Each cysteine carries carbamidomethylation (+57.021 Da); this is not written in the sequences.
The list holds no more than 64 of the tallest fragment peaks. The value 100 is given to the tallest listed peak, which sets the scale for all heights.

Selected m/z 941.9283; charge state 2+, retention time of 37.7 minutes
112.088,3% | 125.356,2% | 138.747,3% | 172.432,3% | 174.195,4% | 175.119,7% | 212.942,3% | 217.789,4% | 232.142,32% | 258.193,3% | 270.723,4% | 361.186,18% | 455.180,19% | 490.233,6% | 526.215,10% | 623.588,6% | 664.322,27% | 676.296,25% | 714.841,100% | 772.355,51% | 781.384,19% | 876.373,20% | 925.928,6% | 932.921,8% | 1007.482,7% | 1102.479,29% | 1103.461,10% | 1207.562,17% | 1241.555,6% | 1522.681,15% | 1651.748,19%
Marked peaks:
175.119 y1
232.142 y2
361.186 y3
490.233 y4
676.296 y6
876.373 y8
1102.479 y10
714.841 y13^2+
772.355 y14^2+
455.180 b4
526.215 b5
781.384 b7
1007.482 b9
1207.562 b11
1522.681 b14
1241.555 y11-17
932.921 p-18^2+
112.088 immonium R-17
Rank 1: (-17.03)-QLDDAVRPEAEGEEEGR, probability 99%
PTMs: cyclisation to pyroglutamate on the N-terminus | Calculated monoisotopic mass: 1881.8341 Da | Intensity explained: 81% | Residues the ladder does not order: Q1-D3, V6-R7, P8-E9, A10-E11, G12-E13

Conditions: The specimen is from Homo sapiens. The technique used to fragment the peptides was HCD.